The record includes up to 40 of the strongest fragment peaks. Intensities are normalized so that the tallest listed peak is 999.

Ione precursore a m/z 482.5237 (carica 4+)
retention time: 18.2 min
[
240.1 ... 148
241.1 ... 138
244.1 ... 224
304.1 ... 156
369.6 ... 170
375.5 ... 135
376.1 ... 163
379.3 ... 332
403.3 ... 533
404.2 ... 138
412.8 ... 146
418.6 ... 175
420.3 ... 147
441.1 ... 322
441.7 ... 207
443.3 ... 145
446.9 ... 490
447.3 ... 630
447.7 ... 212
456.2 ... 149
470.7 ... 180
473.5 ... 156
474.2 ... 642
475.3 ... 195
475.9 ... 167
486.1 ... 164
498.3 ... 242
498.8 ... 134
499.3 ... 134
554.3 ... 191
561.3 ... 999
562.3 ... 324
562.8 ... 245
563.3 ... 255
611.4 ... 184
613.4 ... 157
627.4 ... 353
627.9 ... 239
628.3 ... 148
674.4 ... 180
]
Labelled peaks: y2 304.1; y3 403.3; y4 474.2; y5 561.3; y6 674.4; b8 2+ 498.3; b9 2+ 562.8; b10 2+ 627.4; b2-H2O 240.1; y4-H2O or b11 3+ 456.2; y3 iso1 404.2; y4 iso1 475.3; y5 iso1 562.3
Peptide matches:
  TRPRKEVKEELSAVER, probability 90%
Modifications: none; Molecular formula: C81H143N27O27; Share of listed intensity explained: 43%; Backbone bonds with an ion: 7 of 15; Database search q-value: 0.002; From protein: Proliferation marker protein Ki-67 (MKI67, P46013); Position in protein: 2606-2621; Neutral mass: 1926.066 Da; Residues whose order the peaks leave open: T1-K8, E15-R16

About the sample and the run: Sample origin: Homo sapiens. The sample: strain: HEK293A; material: cells; genotype: co-transfected NTD-RRP1B and CTD-PP1g split TurboID; treatment: biotin labeling; time: 4 h biotin labeling; extract: streptavidin affinity purification, on-bead digestion. The peptides result from digestion with trypsin. The measurements used LTQ Orbitrap as the mass spectrometer and HCD for fragmentation. Fragments were measured at unit resolution, so match them within 0.5 m/z.